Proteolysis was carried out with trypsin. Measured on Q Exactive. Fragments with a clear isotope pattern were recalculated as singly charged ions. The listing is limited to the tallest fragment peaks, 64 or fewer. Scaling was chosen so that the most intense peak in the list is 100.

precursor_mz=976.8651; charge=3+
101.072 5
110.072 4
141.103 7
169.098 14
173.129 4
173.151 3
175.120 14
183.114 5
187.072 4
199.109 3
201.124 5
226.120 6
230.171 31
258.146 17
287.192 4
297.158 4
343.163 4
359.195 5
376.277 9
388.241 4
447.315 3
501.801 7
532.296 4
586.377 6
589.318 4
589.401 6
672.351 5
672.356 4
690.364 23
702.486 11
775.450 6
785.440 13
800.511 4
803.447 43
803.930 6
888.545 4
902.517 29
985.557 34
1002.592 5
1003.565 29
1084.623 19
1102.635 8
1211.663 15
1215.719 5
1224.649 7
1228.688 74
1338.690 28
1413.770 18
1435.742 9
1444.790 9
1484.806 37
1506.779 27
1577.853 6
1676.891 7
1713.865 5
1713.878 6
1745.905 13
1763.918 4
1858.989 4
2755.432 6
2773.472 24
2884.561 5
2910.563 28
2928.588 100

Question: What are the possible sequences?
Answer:
* [TMT6plex]-GTGSGTLVTVLNDAGQPENGEIGK[TMT6plex]R - 99%

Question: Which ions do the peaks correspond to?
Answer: immonium Q 101.072, VT-CO internal 173.129, y1 175.120, VT-H2O internal 183.114, DA internal 187.072, VT internal 201.124, QP internal 226.120, whole tag 230.171, b1 287.192, LND internal 343.163, SGTL internal 359.195, b2 388.241, y7^2+ 501.801, b4 532.296, b5 589.318, y3 589.401, b6-H2O 672.351, b6 690.364, y4 702.486, a7 775.450, b7-H2O 785.440, b7 803.447, y6 888.545, b8 902.517, b9-H2O 985.557, y7 1002.592, b9 1003.565, b10-H2O 1084.623, b10 1102.635, y9-NH3 1211.663, b11 1215.719, y9 1228.688, y11 1413.770, b13 1444.790, y12 1484.806, y14 1713.878, precursor 2928.588